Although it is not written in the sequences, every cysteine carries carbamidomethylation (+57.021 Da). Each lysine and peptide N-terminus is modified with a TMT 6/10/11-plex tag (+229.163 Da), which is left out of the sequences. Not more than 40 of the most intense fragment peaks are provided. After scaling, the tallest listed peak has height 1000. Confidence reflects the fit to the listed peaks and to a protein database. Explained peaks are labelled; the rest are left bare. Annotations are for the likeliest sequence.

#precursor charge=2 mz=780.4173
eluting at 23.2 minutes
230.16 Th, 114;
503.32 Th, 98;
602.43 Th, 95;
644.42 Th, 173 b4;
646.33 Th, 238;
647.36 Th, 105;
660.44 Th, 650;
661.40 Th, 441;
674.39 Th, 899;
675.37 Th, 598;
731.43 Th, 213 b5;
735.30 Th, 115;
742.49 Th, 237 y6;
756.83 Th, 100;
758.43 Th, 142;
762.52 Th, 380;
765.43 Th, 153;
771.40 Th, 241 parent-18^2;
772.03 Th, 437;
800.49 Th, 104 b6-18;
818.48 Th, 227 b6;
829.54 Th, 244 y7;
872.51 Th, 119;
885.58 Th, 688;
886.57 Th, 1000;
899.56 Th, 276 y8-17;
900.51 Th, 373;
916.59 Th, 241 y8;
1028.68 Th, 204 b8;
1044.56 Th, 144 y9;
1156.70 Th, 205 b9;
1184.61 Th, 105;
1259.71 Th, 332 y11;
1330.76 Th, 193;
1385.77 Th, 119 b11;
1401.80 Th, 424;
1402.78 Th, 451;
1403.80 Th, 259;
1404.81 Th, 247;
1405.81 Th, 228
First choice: ASQQSSPIQTQR 99%
Theoretical neutral mass: 1558.8266 Da; Bonds covered: 8 of 11; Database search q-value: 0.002; Protein match: CTD small phosphatase-like protein 2 (Ctdspl2, Q8BG15); Taxon: Mus musculus

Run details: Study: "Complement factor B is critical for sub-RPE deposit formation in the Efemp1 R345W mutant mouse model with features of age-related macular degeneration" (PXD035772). The sample analysed here came from Mus musculus. Proteolysis: trypsin. Instrument: Orbitrap Fusion Lumos; fragmentation: CID. Low-resolution MS/MS; allow 0.5 m/z on fragment masses.